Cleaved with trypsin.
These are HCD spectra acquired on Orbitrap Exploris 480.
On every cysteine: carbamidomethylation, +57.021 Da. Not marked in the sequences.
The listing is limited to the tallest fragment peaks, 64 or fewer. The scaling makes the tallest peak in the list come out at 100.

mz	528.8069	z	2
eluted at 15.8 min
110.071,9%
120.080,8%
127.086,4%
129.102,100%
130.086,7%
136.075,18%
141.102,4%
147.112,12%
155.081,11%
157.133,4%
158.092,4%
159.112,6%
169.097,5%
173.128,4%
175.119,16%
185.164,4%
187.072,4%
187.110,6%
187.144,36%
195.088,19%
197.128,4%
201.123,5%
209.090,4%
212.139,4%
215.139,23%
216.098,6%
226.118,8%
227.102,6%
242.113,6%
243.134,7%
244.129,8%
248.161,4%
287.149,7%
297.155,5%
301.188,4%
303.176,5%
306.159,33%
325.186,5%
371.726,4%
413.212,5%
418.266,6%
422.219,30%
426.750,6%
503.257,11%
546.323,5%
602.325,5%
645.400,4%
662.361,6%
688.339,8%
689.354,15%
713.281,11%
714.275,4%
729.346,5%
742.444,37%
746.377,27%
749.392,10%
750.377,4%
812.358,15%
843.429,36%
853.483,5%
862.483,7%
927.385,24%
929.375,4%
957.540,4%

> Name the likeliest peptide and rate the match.
1. VSQPVQTGLK	secure

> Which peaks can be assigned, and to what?
129.10 is y1-H2O | 130.09 is y1-NH3 | 147.11 is y1 | 159.11 is a2 | 169.10 is b2-H2O | 187.11 is b2 | 297.16 is b3-H2O | 371.73 is y7²⁺ | 418.27 is y4 | 426.75 is y8-H2O²⁺ | 546.32 is y5 | 645.40 is y6 | 742.44 is y7 | 853.48 is y8-NH3 | 957.54 is y9

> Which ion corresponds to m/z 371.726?
m/z 371.726 is assigned as y7²⁺, that is, the last 7 residues (PVQTGLK), charge 2+.

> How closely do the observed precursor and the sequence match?
Theory gives m/z 528.8060; the error is then +1.6 ppm.

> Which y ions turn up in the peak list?
y1, y4, y5, y6, y7 and y9.

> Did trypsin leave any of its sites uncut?
No.